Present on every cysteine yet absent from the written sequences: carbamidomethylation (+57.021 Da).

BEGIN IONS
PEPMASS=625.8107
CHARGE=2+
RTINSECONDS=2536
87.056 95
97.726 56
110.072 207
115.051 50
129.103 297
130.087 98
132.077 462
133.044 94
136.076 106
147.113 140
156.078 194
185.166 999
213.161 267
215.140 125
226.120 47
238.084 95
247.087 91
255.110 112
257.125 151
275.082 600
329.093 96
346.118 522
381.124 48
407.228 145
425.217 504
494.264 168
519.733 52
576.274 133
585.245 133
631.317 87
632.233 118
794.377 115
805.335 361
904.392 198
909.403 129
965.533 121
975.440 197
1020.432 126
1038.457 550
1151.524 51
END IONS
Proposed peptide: VIEDYHSPYK [0.99]
Calculated mass: 1249.5979 Da | Intensity explained: 45% | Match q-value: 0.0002 | Order not fixed by the main ion series: P8-Y9
What each peak is:
185.166 → a2
1038.457 → y8
129.103 → y1-H2O
213.161 → b2
110.072 → imm. H
494.264 → y4
407.228 → y3
147.113 → y1
576.274 → y9++
909.403 → y7
1020.432 → y8-H2O
794.377 → y6
136.076 → imm. Y
130.087 → y1-NH3
631.317 → y5
519.733 → y8++
1151.524 → y9

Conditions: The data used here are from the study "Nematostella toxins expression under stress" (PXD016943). The sample under study is from Nematostella vectensis. Sample conditions: material: whole polyps (3 females pooled); strain: North Carolina population; treatment: control (20 °C, normal conditions). Digestion protease: trypsin. Spectra were acquired by HCD fragmentation; the instrument was Q Exactive.